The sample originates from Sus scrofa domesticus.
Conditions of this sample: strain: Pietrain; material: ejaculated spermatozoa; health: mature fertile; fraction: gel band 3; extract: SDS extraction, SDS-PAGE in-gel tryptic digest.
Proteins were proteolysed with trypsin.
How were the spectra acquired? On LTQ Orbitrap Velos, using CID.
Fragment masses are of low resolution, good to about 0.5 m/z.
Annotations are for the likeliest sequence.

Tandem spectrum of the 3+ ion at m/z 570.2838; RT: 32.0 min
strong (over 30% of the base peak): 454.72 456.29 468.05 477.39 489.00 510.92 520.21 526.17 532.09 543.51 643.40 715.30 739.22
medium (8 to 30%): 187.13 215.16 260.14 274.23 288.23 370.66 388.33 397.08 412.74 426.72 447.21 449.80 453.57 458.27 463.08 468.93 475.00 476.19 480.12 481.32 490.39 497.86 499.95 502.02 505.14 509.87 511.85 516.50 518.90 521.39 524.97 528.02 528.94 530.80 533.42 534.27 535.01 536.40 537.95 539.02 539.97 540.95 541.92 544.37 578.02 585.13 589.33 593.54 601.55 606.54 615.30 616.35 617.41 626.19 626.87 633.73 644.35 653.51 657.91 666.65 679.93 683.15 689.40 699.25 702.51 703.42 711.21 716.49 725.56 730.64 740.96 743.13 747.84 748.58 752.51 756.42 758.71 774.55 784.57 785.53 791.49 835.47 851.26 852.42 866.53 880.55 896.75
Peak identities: 187.13 -> a2+, 215.16 -> b2+, 426.72 -> b7++, 456.29 -> y11+++, 477.39 -> b8++, 480.12 -> y4+, 497.86 -> y8++, 532.09 -> y13+++, 615.30 -> b10++, 643.40 -> y5+, 644.35 -> y5+ iso1, 715.30 -> b6+, 747.84 -> y12++, 756.42 -> y6+
Possible peptides:
  DVERSQHTLYFGTR, probability 99%
Calculated monoisotopic mass: 1707.8329 Da; Precursor error: -1.9 ppm; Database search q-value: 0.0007; Order taken from the database: R4-Q6, F11-R14